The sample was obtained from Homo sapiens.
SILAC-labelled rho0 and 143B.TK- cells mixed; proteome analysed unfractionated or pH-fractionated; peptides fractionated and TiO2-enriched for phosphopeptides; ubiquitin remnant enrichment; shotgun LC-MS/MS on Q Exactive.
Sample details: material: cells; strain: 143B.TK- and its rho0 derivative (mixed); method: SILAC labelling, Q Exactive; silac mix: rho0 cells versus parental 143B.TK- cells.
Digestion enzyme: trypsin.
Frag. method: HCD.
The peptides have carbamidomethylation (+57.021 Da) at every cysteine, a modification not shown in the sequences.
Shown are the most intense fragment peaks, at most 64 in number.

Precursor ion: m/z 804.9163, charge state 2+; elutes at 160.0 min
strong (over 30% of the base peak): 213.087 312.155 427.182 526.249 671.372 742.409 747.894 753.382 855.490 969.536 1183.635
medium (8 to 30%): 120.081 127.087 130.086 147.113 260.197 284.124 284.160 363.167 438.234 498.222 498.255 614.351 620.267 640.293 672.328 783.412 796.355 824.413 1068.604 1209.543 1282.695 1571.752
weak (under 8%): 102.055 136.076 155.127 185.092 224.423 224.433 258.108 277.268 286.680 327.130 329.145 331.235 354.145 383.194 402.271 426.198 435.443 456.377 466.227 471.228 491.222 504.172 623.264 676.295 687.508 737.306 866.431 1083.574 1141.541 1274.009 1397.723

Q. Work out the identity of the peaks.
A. [(130.086, "y1-NH3"), (147.113, "y1"), (185.092, "internal PD-CO"), (213.087, "internal PD"), (258.108, "internal DAA"), (260.197, "y2"), (284.124, "internal PDA"), (312.155, "internal PDV"), (327.130, "b3"), (329.145, "internal DVN"), (331.235, "y3"), (402.271, "y4"), (426.198, "b4"), (427.182, "internal PDVD"), (526.249, "internal PDVDV"), (614.351, "y6"), (640.293, "b6"), (671.372, "y7"), (737.306, "b7-NH3"), (742.409, "y8"), (747.894, "y15++"), (855.490, "y9"), (969.536, "y10"), (1068.604, "y11"), (1183.635, "y12"), (1282.695, "y13"), (1397.723, "y14")]

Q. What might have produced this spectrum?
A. (carb)-APDVDVNIAGPDAALK
Chance of being right: 0.99

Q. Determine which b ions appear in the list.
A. b3, b4 and b6.

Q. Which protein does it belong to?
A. Neuroblast differentiation-associated protein AHNAK (AHNAK, Q09666), residues 5057 to 5072.

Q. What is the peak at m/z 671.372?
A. Ion: y7. m/z: 671.372. Corresponds to the last 7 residues (GPDAALK), charge 1+.

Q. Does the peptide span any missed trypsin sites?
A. Zero.